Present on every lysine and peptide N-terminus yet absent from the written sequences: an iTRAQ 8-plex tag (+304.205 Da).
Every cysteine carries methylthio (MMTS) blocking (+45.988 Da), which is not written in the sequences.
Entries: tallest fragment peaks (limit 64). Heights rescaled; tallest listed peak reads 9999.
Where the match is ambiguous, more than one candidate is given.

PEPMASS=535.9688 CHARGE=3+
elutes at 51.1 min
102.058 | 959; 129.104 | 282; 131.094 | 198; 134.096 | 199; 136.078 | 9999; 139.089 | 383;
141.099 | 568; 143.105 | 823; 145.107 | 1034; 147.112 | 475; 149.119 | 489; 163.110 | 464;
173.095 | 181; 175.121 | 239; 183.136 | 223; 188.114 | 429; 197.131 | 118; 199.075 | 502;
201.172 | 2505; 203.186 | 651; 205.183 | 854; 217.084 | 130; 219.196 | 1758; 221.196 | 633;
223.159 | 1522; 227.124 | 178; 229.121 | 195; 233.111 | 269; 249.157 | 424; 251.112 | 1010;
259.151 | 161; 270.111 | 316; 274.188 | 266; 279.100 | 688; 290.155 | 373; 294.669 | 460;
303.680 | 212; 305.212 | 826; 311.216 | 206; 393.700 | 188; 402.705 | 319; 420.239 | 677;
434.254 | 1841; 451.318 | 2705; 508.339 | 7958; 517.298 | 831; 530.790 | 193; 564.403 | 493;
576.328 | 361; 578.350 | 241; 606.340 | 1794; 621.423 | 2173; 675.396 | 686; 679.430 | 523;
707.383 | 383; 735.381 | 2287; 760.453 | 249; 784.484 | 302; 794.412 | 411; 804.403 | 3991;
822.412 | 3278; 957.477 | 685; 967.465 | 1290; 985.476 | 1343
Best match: ETAESYLGK [99%]
Monoisotopic mass: 1604.8871 Da
Precursor error: -1.6 ppm
Observed mass: 1604.885 Da
Fragment matches:
102.058 | 959 ?; 129.104 | 282 ?; 131.094 | 198 ?; 134.096 | 199 ?; 136.078 | 9999 ?; 139.089 | 383 ?;
141.099 | 568 ?; 143.105 | 823 ?; 145.107 | 1034 ?; 147.112 | 475 ?; 149.119 | 489 ?; 163.110 | 464 ?;
173.095 | 181 ?; 175.121 | 239 ?; 183.136 | 223 ?; 188.114 | 429 ?; 197.131 | 118 ?; 199.075 | 502 ?;
201.172 | 2505 ?; 203.186 | 651 ?; 205.183 | 854 ?; 217.084 | 130 ?; 219.196 | 1758 ?; 221.196 | 633 ?;
223.159 | 1522 ?; 227.124 | 178 ?; 229.121 | 195 ?; 233.111 | 269 ?; 249.157 | 424 ?; 251.112 | 1010 ?;
259.151 | 161 ?; 270.111 | 316 ?; 274.188 | 266 ?; 279.100 | 688 ?; 290.155 | 373 ?; 294.669 | 460 ?;
303.680 | 212 ?; 305.212 | 826 intact tag; 311.216 | 206 y3++; 393.700 | 188 ?; 402.705 | 319 ?; 420.239 | 677 ?;
434.254 | 1841 b1; 451.318 | 2705 y1; 508.339 | 7958 y2; 517.298 | 831 ?; 530.790 | 193 ?; 564.403 | 493 ?;
576.328 | 361 ?; 578.350 | 241 a3; 606.340 | 1794 b3; 621.423 | 2173 y3; 675.396 | 686 ?; 679.430 | 523 ?;
707.383 | 383 a4; 735.381 | 2287 b4; 760.453 | 249 ?; 784.484 | 302 y4; 794.412 | 411 a5; 804.403 | 3991 b5-H2O;
822.412 | 3278 b5; 957.477 | 685 a6; 967.465 | 1290 b6-H2O; 985.476 | 1343 b6

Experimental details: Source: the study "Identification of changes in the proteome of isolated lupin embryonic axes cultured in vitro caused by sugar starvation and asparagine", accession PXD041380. The study's record names Lupinus albus and Lupinus mutabilis. Sample conditions: material: embryonic axes; time: 96 h in vitro culture; medium: Heller medium. Enzyme: trypsin. Recorded on Q Exactive.